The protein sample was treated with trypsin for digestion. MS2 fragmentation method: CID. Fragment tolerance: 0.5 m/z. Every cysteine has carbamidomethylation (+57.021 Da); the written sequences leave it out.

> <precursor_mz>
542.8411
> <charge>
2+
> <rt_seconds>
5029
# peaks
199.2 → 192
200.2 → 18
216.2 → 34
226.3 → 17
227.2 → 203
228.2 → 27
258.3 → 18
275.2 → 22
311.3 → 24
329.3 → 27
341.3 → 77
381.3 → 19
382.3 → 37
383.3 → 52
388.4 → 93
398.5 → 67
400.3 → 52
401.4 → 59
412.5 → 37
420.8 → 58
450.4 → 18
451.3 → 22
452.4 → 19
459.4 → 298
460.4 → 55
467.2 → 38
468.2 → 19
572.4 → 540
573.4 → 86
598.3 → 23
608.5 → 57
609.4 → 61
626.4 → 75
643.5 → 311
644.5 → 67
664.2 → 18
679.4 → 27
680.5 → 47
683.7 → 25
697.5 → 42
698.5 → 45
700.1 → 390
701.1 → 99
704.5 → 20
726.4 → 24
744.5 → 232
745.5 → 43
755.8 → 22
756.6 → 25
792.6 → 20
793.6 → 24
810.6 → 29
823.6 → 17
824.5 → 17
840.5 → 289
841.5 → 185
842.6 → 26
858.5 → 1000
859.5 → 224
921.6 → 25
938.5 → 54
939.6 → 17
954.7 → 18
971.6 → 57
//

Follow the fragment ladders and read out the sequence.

The neutral mass calculated from the precursor m/z 542.8411 and charge 2+ is 1083.668 Da.

y series, C-terminal residue first, counted from water plus a proton (19.018):
y2 275.2: +256.2 = tentatively K/Q + K/Q
y3 388.4: +113.2 = L/I
y4 459.4: +71.0 = A
y5 572.4: +113.0 = L/I
y6 643.5: +71.1 = A
y7 744.5: +101.0 = T
y8 858.5: +114.0 = N
y9 971.6: +113.1 = L/I
MH+ exceeds the last y ion by 113.1, corresponding to L/I

b ions: N-terminus first, starting mass one proton (1.007):
b2 227.2: +226.2 = maybe E + P, or L/I + L/I; order not shown
b3 341.3: +114.1 = N
b 697.5: +356.2 = residues left unassigned
b 810.6: +113.1 = L/I
b 938.5: +127.9 = K/Q
From the final b ion to the full peptide (MH+, water subtracted): 128.2 = K/Q

This spectrum was matched to ILNTALALQK, which has a computed mass of 1083.665 Da. Note that the steps do not separate L from I or K from Q.

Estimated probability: 99%
Matched peaks: 199.2: a2, 227.2: b2, 275.2: y2, 341.3: b3, 388.4: y3, 459.4: y4, 460.4: y4 iso1, 572.4: y5, 573.4: y5 iso1, 608.5: b6-H2O, 609.4: b6-NH3, 643.5: y6, 644.5: y6 iso1, 679.4: b7-H2O, 680.5: b7-NH3, 697.5: b7, 726.4: y7-H2O, 744.5: y7, 745.5: y7 iso1, 792.6: b8-H2O, 793.6: b8-NH3, 810.6: b8, 840.5: y8-H2O, 858.5: y8, 859.5: y8 iso1, 921.6: b9-NH3, 938.5: b9, 939.6: b9 iso1, 971.6: y9